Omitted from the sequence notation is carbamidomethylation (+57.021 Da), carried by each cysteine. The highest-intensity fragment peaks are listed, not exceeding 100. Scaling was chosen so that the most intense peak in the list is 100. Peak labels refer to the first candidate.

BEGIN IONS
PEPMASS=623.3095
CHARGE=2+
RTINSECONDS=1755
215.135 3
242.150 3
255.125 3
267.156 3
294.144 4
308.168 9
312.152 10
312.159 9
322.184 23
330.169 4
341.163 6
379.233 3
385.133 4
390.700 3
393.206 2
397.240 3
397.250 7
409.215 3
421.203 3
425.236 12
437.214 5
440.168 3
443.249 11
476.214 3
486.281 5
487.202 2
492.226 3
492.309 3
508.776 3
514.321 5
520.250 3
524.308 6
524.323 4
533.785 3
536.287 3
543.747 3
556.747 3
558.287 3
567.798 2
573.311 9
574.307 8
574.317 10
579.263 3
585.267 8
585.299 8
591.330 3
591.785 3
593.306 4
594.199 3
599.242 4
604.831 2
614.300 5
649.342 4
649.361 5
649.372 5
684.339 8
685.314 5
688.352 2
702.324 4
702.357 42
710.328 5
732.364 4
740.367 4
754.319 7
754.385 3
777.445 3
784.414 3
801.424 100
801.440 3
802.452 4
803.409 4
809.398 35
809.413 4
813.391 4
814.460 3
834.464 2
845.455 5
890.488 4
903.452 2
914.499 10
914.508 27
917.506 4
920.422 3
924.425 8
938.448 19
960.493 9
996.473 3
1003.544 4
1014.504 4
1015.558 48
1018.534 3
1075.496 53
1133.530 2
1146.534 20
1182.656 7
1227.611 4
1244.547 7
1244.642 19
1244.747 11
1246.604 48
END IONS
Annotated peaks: 322.184 [y(2) +FR], 536.287 [y(4) +VD], 649.372 [y(5) +I], 938.448 [y(7) +EC], 1075.496 [y(8) +H], 1146.534 [y(9) +A], 308.168 [b(3) +VAH], 437.214 [b(4) +E], 710.328 [b(6) +CI], 809.398 [b(7) +V], 924.425 [b(8) +D], 920.422 [y(7)-H2O], 409.215 [a(4)], 614.300 [p-H2O^2]
Ranking:
1. VAHECIVDFR (confidence 99%)
Elemental formula: C54H84N16O16S
Monoisotopic mass: 1244.5972 Da
Explained intensity: 23%
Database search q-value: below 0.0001
Protein's organism: Chryseobacterium nematophagum
Observed mass: 1244.604 Da
Further peaks fit a co-eluting peptide: EVTLVENNVAR (2+), giving 443.249 [b(4)], 573.311 [y(5)], 702.357 [y(6)], 801.424 [y(7)], 914.508 [y(8)], 1015.558 [y(9)]

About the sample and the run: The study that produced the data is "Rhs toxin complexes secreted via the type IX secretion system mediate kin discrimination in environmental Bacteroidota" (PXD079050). The sample was prepared from Chryseobacterium nematophagum. Sample details: material: culture supernatant (secreted proteins); genotype: wild type; time: overnight culture; extract: TCA precipitation. Proteolytic enzyme: trypsin. Instrument for these spectra: timsTOF HT.